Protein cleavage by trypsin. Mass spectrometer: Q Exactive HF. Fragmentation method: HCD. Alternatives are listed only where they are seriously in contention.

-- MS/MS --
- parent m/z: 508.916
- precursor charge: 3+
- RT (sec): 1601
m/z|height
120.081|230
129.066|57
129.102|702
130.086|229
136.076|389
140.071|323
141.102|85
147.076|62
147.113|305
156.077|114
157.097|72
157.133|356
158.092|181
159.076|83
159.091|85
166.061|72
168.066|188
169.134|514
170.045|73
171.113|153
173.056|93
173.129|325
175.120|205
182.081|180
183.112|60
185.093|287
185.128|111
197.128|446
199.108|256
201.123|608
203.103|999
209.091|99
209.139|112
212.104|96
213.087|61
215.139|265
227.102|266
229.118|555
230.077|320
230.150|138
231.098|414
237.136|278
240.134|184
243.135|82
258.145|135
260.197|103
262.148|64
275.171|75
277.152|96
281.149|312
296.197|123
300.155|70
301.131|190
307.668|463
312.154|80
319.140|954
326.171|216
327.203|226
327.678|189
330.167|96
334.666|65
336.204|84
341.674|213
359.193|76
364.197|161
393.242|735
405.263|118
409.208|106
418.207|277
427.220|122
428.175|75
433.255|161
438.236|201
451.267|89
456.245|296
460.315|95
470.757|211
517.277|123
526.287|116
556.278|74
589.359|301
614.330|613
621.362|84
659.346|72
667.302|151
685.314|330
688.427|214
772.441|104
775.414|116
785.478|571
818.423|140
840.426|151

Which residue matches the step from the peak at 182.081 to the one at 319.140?
Peak-to-peak difference 137.059; matches histidine (H), residue mass 137.059.

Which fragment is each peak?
[(182.081, "y1"), (319.140, "y2"), (418.207, "y3"), (517.277, "y4"), (614.330, "y5"), (307.668, "y5 2+"), (840.426, "y7"), (230.077, "b3"), (428.175, "b5"), (685.314, "b7"), (301.131, "y2-H2O"), (667.302, "b7-H2O"), (296.197, "int PVV"), (326.171, "int EPV"), (327.203, "int PTK"), (336.204, "int VVH"), (359.193, "int TKE"), (433.255, "int PVVH"), (456.245, "int PTKE"), (659.346, "int PEPVVH"), (136.076, "imm Y")]

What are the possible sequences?
- GGDPTKEPEPVVHY [high, 99%]

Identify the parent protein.
NADH dehydrogenase [ubiquinone] 1 beta subcomplex subunit 8, mitochondrial (Ndufb8, Q9D6J5), residues 171 to 184.

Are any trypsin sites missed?
The peptide has 1, after K6.

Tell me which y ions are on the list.
y1, y2, y3, y4, y5 and y7.